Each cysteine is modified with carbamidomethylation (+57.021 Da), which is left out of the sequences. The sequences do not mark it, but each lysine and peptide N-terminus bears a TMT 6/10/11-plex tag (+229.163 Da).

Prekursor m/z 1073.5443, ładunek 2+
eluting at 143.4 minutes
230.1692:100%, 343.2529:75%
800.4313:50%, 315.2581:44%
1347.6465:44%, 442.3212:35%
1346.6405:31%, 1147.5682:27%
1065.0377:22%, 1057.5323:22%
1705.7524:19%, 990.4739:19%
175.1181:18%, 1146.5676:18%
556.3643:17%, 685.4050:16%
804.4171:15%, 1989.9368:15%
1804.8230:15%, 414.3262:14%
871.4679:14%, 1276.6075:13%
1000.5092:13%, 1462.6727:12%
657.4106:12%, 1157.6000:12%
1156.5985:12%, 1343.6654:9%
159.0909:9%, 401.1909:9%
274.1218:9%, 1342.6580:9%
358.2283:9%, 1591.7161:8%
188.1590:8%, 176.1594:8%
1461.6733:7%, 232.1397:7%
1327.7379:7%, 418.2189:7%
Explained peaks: 159.0909 W immonium | 175.1181 y1 | 230.1692 intact tag | 232.1397 y2 | 274.1218 internal-IC | 315.2581 a1 | 343.2529 b1 | 401.1909 y3-NH3 | 414.3262 a2 | 418.2189 y3 | 442.3212 b2 | 556.3643 b3 | 657.4106 a4 | 685.4050 b4 | 800.4313 b5 | 804.4171 y6 | 871.4679 b6 | 990.4739 y8 | 1000.5092 b7 | 1057.5323 b8 | 1146.5676 y10 | 1156.5985 b9 | 1157.6000 b9 isotope | 1342.6580 b11 | 1343.6654 b11 isotope | 1346.6405 y12 | 1347.6465 y12 isotope | 1461.6733 y13 | 1462.6727 y13 isotope
First choice: LVNEDAEGVGEICLWGR (0.99)
Modifications: only the fixed ones
Monoisotopic mass: 2145.0727 Da
Precursor error: +0.6 ppm
Matched intensity: 81%
Bonds covered: 13 of 16
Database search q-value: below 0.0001
Protein's organism: Felis catus
Precursor neutral mass: 2145.074 Da
Order not shown by the fragments: G10-E11, I12-L14

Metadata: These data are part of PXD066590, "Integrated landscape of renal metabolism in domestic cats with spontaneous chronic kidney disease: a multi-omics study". The sample derives from Felis catus. Enzyme: trypsin. The instrument used was Orbitrap Fusion Lumos.